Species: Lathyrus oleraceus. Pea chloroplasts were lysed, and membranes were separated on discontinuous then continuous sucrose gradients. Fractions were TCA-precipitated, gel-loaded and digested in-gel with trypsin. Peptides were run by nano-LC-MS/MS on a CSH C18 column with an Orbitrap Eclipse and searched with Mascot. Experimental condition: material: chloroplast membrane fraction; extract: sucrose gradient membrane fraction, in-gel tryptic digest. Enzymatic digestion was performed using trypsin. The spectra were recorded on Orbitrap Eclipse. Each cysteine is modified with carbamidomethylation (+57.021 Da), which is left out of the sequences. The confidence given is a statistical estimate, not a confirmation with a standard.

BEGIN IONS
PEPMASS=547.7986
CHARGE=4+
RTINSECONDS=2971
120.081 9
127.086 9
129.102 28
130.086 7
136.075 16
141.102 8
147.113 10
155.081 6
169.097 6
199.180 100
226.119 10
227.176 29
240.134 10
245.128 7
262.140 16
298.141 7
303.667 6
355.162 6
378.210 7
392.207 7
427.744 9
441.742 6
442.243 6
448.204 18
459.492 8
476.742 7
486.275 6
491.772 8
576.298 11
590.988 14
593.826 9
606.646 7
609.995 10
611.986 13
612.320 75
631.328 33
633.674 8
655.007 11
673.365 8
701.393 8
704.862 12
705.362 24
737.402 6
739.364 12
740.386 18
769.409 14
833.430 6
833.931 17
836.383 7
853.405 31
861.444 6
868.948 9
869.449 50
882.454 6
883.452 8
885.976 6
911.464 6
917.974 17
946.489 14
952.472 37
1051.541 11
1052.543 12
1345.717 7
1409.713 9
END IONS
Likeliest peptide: IIAGPAEKPM[Oxidation]IVVNYKGEDK, probability 0.99
Intensity explained: 45%
Backbone bonds with an ion: 13 of 19
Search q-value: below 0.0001
Precursor neutral mass: 2187.165 Da
Identified fragments: 129.10 -> y1-H2O, 130.09 -> y1-NH3, 136.08 -> imm Y, 147.11 -> y1, 199.18 -> a2, 226.12 -> AGP internal, 227.18 -> b2, 262.14 -> y2, 298.14 -> PAE internal, 355.16 -> GPAE internal, 448.20 -> y4, 476.74 -> y8(2+), 486.28 -> KPM[Oxidation]I internal, 576.30 -> y5, 611.99 -> y16(3+), 704.86 -> y12(2+), 739.36 -> y6, 833.43 -> y14(2+), 836.38 -> y7-NH3, 853.41 -> y7, 868.95 -> y15(2+), 952.47 -> y8, 1051.54 -> y9, 1052.54 -> y9 isotope